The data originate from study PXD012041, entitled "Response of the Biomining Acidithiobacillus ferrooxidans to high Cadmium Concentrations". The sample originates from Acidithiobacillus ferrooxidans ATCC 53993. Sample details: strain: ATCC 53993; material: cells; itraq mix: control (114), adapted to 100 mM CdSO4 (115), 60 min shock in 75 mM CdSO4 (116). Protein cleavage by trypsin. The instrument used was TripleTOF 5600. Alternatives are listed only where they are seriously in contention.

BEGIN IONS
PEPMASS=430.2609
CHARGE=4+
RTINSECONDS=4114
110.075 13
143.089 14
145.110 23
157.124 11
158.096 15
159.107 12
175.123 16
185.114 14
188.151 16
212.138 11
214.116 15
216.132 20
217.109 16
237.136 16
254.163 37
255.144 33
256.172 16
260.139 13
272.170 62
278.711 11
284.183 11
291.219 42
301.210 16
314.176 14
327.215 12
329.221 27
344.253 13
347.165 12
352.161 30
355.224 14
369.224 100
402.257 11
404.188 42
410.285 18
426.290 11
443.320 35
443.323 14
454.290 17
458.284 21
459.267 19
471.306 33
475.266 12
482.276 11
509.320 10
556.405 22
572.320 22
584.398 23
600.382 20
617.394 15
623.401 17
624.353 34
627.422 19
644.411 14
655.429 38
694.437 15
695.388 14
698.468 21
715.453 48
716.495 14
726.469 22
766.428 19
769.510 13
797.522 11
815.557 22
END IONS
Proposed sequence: [iTRAQ4plex]-RAVLAAAALPRDPRP
How sure: 99%
Theoretical neutral mass: 1717.0233 Da; Matched intensity: 40%; Bond coverage: 8 of 14; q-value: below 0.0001; Protein match: Xanthine dehydrogenase family protein subunit M (DN052_03620, A0A2W1KI76); Taxon: Acidithiobacillus ferrooxidans; Observed mass: 1717.014 Da; Order not shown by the fragments: A2-V3, A8-D12, R14-P15
Peak identities: y2 (272.170) | y3 (369.224) | y3++ (185.114) | y12++ (624.353) | b1 (301.210) | b3 (471.306) | b4 (584.398) | b5 (655.429) | b6 (726.469) | b7 (797.522) | y2-NH3 (255.144) | b2-NH3 (355.224) | b3-NH3 (454.290) | a2 (344.253) | a3 (443.320) | a4 (556.405) | a7 (769.510) | internal AAA (214.116) | whole tag (145.110)